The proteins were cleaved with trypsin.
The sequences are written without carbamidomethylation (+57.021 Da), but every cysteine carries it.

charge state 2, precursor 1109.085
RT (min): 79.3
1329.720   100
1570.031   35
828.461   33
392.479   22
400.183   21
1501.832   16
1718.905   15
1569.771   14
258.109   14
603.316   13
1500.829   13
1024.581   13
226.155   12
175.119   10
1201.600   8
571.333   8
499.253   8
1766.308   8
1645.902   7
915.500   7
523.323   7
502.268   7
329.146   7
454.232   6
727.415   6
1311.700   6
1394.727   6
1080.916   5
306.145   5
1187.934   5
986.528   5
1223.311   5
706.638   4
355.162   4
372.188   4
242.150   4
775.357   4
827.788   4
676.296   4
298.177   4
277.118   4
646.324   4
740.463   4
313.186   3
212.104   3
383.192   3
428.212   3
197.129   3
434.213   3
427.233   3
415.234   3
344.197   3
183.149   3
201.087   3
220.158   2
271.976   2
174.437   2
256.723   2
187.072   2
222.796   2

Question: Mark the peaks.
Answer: [(306.145, "y2 +TW"), (603.316, "y5 +PTV"), (828.461, "y7 +PK"), (915.500, "y8 +S"), (986.528, "y9 +A"), (1329.720, "y12 +PFV"), (1718.905, "y15 +FEI"), (258.109, "b3 +AGE"), (329.146, "b4 +A"), (400.183, "b5 +A"), (499.253, "b6 +V"), (646.324, "b7 +F"), (775.357, "b8 +E"), (1311.700, "y12-H2O"), (372.188, "a5"), (187.072, "internal GE"), (201.087, "internal EA"), (226.155, "internal PK"), (242.150, "internal AAV"), (277.118, "internal FE"), (298.177, "internal PTV"), (313.186, "internal SPK"), (344.197, "internal PFV"), (415.234, "internal PFVA"), (502.268, "internal PFVAS"), (523.323, "internal PKPTV")]

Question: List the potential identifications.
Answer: AGEAAVFEIPFVASPKPTVTW [confident, 99%]

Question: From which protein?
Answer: Titin (A0A5K4F2F1), residues 846 to 866; the same sequence is also encoded elsewhere (other genes: 1).

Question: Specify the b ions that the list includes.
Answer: b3, b4, b5, b6, b7 and b8.

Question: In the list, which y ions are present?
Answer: y2, y5, y7, y8, y9, y12 and y15.

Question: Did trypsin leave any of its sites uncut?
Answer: No missed cleavages.